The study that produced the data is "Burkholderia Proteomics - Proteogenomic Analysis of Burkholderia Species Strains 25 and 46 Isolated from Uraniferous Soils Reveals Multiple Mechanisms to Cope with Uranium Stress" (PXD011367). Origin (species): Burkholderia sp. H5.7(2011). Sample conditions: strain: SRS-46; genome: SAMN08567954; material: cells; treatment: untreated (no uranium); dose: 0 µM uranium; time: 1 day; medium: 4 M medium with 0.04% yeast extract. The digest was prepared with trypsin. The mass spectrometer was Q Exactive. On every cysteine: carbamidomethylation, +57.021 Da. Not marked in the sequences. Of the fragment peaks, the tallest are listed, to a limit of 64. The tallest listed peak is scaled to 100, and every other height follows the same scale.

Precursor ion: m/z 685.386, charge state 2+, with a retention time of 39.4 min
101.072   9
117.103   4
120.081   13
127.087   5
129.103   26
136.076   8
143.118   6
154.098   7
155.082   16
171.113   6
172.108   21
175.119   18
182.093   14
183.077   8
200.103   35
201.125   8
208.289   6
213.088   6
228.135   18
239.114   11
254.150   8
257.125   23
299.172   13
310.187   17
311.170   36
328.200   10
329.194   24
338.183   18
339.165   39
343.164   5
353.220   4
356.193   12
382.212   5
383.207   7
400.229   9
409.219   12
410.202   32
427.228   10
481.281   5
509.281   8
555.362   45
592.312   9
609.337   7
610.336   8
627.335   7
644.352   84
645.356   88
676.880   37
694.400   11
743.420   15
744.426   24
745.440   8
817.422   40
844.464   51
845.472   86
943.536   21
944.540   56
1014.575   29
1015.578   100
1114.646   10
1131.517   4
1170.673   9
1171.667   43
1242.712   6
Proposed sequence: NAGIAVTVPFAPGR
Match confidence: confident, 98%
Formula: C62H100N18O17 | Calculated mass: 1368.7514 Da | Matched intensity: 31% | Bonds covered: 8 of 13 | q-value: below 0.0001 | Measured neutral mass: 1368.757 Da
Annotated peaks:
175.119 y1+
329.194 y3+
400.229 y4+
644.352 y6+
743.420 y7+
844.464 y8+
943.536 y9+
1014.575 y10+
356.193 b4+
427.228 b5+
383.207 y4-NH3+
338.183 b4-H2O+
339.165 b4-NH3+
409.219 b5-H2O+
410.202 b5-NH3+
609.337 b7-H2O+
328.200 a4+
120.081 immonium F